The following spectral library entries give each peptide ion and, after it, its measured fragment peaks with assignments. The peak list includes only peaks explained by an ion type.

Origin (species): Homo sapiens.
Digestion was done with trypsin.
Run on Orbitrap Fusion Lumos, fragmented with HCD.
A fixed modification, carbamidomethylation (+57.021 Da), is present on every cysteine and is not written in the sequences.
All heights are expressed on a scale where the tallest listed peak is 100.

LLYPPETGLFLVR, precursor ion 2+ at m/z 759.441
102.06 <4> [immonium E]
120.08 <16> [immonium F]
136.08 <100> [immonium Y]
158.09 <4> [y1-NH3]
171.11 <2> [int(GL)]
175.12 <27> [y1]
195.11 <6> [int(PP)]
199.11 <9> [int(PE-CO)]
199.18 <63> [a2]
227.10 <14> [int(PE)]
227.18 <71> [b2]
233.13 <27> [int(YP-CO)]
261.12 <15> [int(YP)]
274.19 <4> [y2]
324.15 <8> [int(PPE)]
372.23 <3> [b3-H2O]
387.27 <3> [y3]
390.24 <3> [b3]
425.20 <2> [int(PPET)]
507.29 <5> [y9-H2O++]
516.30 <21> [y9++]
534.34 <6> [y4]
564.82 <95> [y10++]
704.44 <9> [y6]
805.49 <20> [y7]
934.53 <12> [y8]
1031.59 <64> [y9]
1111.61 <3> [y10-NH3]
1128.64 <56> [y10]
1291.71 <7> [y11]
P(correct): 99%

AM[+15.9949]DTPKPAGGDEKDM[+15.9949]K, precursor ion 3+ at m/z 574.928
101.11 <2> [immonium K]
102.06 <7> [immonium E]
129.10 <100> [y1-H2O]
130.09 <4> [y1-NH3]
147.11 <11> [y1]
155.08 <43> [b2-CH4SO]
219.08 <37> [b2]
230.15 <21> [y2-CH4SO]
270.11 <13> [b3-CH4SO]
294.15 <44> [y2]
334.11 <8> [b3]
371.16 <5> [b4-CH4SO]
409.18 <11> [y3]
435.15 <9> [b4]
532.24 <10> [y10++]
537.27 <4> [y4]
644.81 <9> [y12++]
744.34 <3> [y14-NH3++]
895.38 <3> [y8]
1063.47 <26> [y10]
P(correct): 99%

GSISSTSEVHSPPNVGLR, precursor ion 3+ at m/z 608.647
102.06 <17> [immonium E]
110.07 <54> [immonium H]
117.07 <16> [a2]
127.05 <9> [b2-H2O]
143.12 <10> [int(GL-CO)]
145.06 <22> [b2]
158.09 <4> [y1-NH3]
171.11 <12> [int(GL)]
173.13 <43> [int(SI-CO)]
175.12 <27> [y1]
183.11 <9> [int(SI-H2O)]
201.12 <34> [int(SI)]
212.10 <6> [int(PN)]
225.10 <21> [int(HS)]
237.13 <7> [int(VH)]
240.13 <49> [b3-H2O]
258.14 <14> [b3]
327.17 <8> [b4-H2O]
345.18 <11> [b4]
345.22 <4> [y3]
376.72 <7> [y7++]
479.77 <10> [y9-H2O++]
488.77 <12> [y9++]
655.39 <11> [y6]
740.38 <13> [y14++]
752.44 <100> [y7]
774.89 <12> [y15-H2O++]
783.90 <29> [y15++]
839.48 <61> [y8]
976.53 <45> [y9]
1075.60 <7> [y10]
P(correct): 99%

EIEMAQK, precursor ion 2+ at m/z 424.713
101.07 <36> [immonium Q]
102.06 <100> [a1]
104.05 <24> [immonium M]
129.10 <53> [y1-H2O]
130.09 <31> [y1-NH3]
147.11 <64> [y1]
200.10 <36> [int(AQ)]
215.14 <83> [a2]
225.12 <38> [b2-H2O]
243.08 <8> [int(EM-H2O)]
243.13 <4> [b2]
257.16 <20> [y2-H2O]
258.14 <40> [y2-NH3]
261.09 <9> [int(EM)]
275.17 <23> [y2]
329.18 <10> [y3-NH3]
331.14 <14> [int(MAQ)]
346.21 <59> [y3]
354.17 <26> [b3-H2O]
477.25 <36> [y4]
588.28 <25> [y5-H2O]
606.29 <46> [y5]
P(correct): 99%